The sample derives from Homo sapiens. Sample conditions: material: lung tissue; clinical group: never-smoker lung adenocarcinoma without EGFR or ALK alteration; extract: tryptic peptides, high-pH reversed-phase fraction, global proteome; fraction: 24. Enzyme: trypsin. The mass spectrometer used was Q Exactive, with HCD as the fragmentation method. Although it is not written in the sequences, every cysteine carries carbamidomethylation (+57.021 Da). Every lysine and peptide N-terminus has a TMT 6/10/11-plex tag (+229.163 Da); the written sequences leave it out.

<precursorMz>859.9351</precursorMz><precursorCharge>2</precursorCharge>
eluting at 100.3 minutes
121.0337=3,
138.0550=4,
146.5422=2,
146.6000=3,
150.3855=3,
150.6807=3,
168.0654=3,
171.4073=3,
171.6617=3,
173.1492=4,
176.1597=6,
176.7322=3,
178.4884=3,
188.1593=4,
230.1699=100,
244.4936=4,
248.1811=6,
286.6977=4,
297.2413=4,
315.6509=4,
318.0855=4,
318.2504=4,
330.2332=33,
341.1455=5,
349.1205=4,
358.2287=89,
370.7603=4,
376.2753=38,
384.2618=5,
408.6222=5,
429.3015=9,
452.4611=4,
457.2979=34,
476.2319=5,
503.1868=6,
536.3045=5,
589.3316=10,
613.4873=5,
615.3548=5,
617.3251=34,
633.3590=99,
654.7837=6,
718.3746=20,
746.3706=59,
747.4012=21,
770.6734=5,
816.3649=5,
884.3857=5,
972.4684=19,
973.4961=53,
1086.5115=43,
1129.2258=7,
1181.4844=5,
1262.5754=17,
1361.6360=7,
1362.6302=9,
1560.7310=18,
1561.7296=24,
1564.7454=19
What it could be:
1) QVCEPENPCK [confident, 99%]
Calculated mass: 1717.8533 Da; Error: +1.4 ppm; Intensity explained: 77%; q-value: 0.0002; From protein: Thrombospondin-2 (THBS2, P35442); Residues: 644-653; Residues whose order the peaks leave open: P5-E6
Matched peaks:
230.17 → whole tag
330.23 → a1
341.15 → internal PEN
358.23 → b1
376.28 → y1
429.30 → a2
457.30 → b2
536.30 → y2
589.33 → a3
617.33 → b3
633.36 → y3
718.37 → a4
746.37 → b4
747.40 → y4
972.47 → b6
973.50 → y6
1086.51 → b7
1262.58 → y8
1361.64 → y9
1362.63 → y9 isotope